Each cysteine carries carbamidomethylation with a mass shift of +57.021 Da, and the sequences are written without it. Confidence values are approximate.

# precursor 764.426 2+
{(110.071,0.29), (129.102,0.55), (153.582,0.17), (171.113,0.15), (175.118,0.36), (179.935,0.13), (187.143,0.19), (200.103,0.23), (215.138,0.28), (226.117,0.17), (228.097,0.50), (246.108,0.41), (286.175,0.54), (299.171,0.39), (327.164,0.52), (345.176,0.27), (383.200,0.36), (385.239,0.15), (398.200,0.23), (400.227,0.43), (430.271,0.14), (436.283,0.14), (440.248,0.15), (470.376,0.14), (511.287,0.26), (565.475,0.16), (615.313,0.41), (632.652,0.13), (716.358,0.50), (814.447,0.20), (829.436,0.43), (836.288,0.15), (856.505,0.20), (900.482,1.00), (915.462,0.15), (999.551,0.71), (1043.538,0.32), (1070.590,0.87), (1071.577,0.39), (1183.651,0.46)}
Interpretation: SGTVIAVALTSQPQR [firm]
Modifications: none | Chemical formula: C65H114N20O22 | Calculated mass: 1526.8417 Da | Explained intensity: 69% | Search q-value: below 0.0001 | Protein match: mRNA interferase (NITMOv2_0790, A0A0K2G8G0) | Residues: 40-54 | Protein's organism: Nitrospira moscoviensis | Neutral mass: 1526.837 Da
Labelled peaks:
900.482: y8
1070.590: y10
999.551: y9
286.175: internal ALT
327.164: b4-18
716.358: y6
228.097: b3-18
1183.651: y11
400.227: y3
829.436: y7
615.313: y5
246.108: b3
383.200: y3-17
175.118: y1
215.138: internal LT
345.176: b4
511.287: b6-18
187.143: internal LT-28
226.117: internal QP
440.248: b5-18
171.113: internal AV
385.239: internal TVIA

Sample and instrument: Source species: Nitrospira moscoviensis. Conditions of this sample: run type: fraction series; strain: M-1; genome: NZ_CP011801.1; material: cells; medium: NOB mineral salts medium with nitrite; setting: membrane bioreactor, steady state; extract: soluble protein fraction, high pH reversed-phase fractionated; fraction: high pH fraction 6. Protein cleavage by trypsin. Spectrometer: Q Exactive.